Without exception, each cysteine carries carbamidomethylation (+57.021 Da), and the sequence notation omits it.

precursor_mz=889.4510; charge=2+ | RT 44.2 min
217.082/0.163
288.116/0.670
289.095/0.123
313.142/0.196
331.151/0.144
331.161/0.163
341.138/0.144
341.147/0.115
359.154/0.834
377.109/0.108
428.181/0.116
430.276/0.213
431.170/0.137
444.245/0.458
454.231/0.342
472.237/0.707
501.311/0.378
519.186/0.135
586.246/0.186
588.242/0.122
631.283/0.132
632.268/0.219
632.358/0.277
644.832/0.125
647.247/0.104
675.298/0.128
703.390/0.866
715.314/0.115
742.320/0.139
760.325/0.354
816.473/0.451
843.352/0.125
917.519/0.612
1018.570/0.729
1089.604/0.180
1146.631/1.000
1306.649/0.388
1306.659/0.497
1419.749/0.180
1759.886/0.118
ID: TDAALCGATTLAMAALAR
Certainty: 99%
Mods: only the fixed ones
Formula: C73H128N22O25S2
Mass error: +0.7 ppm
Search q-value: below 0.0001
Protein: Glucosyltransferase (CCNA_00501, A0A0H3C602)
Species: Caulobacter vibrioides
Observed mass: 1776.887 Da
Peaks accounted for:
430.276: y4
501.311: y5
632.358: y6
703.390: y7
816.473: y8
917.519: y9
1018.570: y10
1089.604: y11
1146.631: y12
1306.659: y13
1419.749: y14
217.082: b2
288.116: b3
359.154: b4
472.237: b5
632.268: b6
760.325: b8
644.832: y13-H2O++
341.147: b4-H2O
454.231: b5-H2O
742.320: b8-H2O
843.352: b9-H2O
331.161: a4
444.245: a5
289.095: internal-CGA

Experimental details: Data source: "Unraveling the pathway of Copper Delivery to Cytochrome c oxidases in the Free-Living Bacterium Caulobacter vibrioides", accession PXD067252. The sample is from Caulobacter vibrioides NA1000. Recorded for this sample: strain: NA1000; material: whole cells. Proteolysis was carried out with trypsin. Data acquired on timsTOF Pro.